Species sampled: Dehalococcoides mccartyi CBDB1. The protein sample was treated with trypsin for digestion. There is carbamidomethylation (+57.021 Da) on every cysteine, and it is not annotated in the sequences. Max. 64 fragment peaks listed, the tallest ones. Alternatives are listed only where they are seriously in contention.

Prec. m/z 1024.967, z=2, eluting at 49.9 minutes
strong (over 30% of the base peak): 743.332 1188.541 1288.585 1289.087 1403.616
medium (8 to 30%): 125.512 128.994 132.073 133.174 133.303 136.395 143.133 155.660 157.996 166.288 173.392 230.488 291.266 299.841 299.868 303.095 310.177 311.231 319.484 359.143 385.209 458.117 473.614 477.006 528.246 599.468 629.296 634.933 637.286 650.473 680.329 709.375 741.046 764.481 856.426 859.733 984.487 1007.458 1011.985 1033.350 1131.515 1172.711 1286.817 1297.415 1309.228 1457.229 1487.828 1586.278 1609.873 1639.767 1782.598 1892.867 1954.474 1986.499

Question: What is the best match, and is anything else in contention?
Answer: {"ITSTDQNTGM(ox)QLNTW(diox)YK": "90%"}

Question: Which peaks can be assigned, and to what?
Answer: y(2) = 310.177, b(4)-H2O = 385.209, y(3) = 528.246, y(4) = 629.296, y(5) = 743.332, y(6) = 856.426, y(7) = 984.487, y(8) = 1131.515, y(9) = 1188.541, b(12)-H2O = 1288.585, y(11) = 1403.616

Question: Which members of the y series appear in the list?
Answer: y2, y3, y4, y5, y6, y7, y8, y9 and y11.

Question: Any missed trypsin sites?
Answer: None.

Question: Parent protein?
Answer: Lipoprotein (cbdbA227, A0A916KLR5), residues 131 to 147.

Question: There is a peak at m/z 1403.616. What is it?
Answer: The signal at m/z 1403.616 is annotated y(11): the last 11 residues (NTGMQLNTWYK), charge 1+.